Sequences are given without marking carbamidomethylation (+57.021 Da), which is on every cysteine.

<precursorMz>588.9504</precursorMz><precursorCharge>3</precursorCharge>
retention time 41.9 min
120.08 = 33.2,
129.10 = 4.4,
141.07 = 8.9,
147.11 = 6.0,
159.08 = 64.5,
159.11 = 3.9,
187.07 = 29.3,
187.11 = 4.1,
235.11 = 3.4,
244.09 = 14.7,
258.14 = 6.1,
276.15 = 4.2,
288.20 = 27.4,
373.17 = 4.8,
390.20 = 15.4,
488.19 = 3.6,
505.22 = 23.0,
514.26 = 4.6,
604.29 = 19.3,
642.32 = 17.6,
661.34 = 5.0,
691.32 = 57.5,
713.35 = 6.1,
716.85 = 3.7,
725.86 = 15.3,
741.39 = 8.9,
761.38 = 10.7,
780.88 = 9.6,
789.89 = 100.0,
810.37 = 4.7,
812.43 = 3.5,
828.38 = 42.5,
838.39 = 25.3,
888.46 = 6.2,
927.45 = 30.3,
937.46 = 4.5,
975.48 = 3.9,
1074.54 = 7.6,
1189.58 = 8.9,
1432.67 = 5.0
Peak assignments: 147.11 = y1 +K, 276.15 = y2 +E, 390.20 = y3 +N, 505.22 = y4 +D, 604.29 = y5 +V, 691.32 = y6 +S, 838.39 = y7 +F, 937.46 = y8 +V, 661.34 = y11++ +RLD, 725.86 = y12++ +E, 761.38 = y13++ +A, 789.89 = y14++ +G, 187.07 = b2 +DA, 244.09 = b3 +G, 713.35 = b7, 828.38 = b8 +D, 927.45 = b9 +V, 129.10 = y1-H2O, 258.14 = y2-H2O, 373.17 = y3-NH3, 488.19 = y4-NH3, 716.85 = y12-H2O++, 780.88 = y14-H2O++, 810.37 = b8-H2O, 159.08 = a2, 159.11 = int. SV-CO, 187.11 = int. SV, 235.11 = int. FS, 514.26 = int. ERLD, 120.08 = imm(F)
Likeliest peptide: DAGAERLDVFSVDNEK
ID confidence: firm
Precursor error: -1.8 ppm | Share of listed intensity explained: 85% | Backbone bonds with an ion: 13 of 15 | Protein's organism: Homo sapiens | Neutral mass: 1763.829 Da

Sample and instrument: Species: Homo sapiens. Proteolysis was carried out with trypsin. Method used for fragmentation: HCD.